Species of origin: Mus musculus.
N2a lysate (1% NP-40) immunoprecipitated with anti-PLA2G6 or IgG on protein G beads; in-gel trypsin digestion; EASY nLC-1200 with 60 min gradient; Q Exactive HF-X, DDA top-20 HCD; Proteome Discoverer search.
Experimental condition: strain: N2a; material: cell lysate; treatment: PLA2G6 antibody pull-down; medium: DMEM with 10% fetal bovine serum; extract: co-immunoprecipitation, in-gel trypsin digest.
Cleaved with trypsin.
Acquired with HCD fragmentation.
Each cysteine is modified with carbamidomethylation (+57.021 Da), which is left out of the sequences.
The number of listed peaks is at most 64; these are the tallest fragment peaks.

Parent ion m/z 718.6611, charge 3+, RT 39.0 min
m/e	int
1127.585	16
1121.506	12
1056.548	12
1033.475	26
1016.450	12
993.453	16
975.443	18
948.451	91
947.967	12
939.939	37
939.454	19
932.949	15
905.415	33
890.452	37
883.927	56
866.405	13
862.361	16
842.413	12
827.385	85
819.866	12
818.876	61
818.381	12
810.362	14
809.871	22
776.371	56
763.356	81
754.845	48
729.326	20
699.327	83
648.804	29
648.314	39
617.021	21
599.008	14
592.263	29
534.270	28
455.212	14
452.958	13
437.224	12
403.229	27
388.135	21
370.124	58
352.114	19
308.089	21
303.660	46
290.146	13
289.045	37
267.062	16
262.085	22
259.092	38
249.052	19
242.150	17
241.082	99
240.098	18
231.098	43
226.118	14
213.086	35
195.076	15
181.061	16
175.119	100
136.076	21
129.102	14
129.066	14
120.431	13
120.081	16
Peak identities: no ion series assigned
Plausible peptides: no peptide assigned
Precursor neutral mass: 2152.961 Da